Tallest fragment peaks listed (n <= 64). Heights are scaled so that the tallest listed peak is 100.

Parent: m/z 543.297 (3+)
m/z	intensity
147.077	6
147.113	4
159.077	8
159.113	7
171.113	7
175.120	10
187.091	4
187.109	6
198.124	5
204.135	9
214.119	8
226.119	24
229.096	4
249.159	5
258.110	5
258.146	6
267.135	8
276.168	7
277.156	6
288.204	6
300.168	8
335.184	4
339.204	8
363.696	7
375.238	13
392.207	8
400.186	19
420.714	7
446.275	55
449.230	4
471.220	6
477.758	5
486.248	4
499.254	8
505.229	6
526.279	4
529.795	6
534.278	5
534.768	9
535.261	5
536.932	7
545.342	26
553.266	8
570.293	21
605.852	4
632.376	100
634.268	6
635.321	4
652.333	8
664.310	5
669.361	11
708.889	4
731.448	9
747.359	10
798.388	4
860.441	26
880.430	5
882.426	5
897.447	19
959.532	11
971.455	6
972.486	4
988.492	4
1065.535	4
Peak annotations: 175.120 (y1) | 276.168 (y2) | 375.238 (y3) | 446.275 (y4) | 545.342 (y5) | 632.376 (y6) | 731.448 (y7) | 959.532 (y11) | 214.119 (b2) | 400.186 (b3) | 499.254 (b4) | 570.293 (b5) | 669.361 (b6) | 897.447 (b10) | 605.852 (y14-H2O++) | 553.266 (b5-NH3) | 652.333 (b6-NH3) | 880.430 (b10-NH3) | 1065.535 (b12-H2O) | 159.113 (internal VS-CO) | 171.113 (internal VA) | 187.109 (internal VS) | 229.096 (internal GGGG) | 258.146 (internal SVA) | 471.220 (internal NE(cam)VA)
Suggested sequence: VNE(cam)VAVGGGGVSVAVTR 75% / (cam)-VNEVAVGGGGVSVAVTR 15%
Precursor neutral mass: 1626.869 Da

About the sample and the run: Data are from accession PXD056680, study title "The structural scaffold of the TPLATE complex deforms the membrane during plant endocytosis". The sample derives from Arabidopsis thaliana. Proteins were digested with trypsin.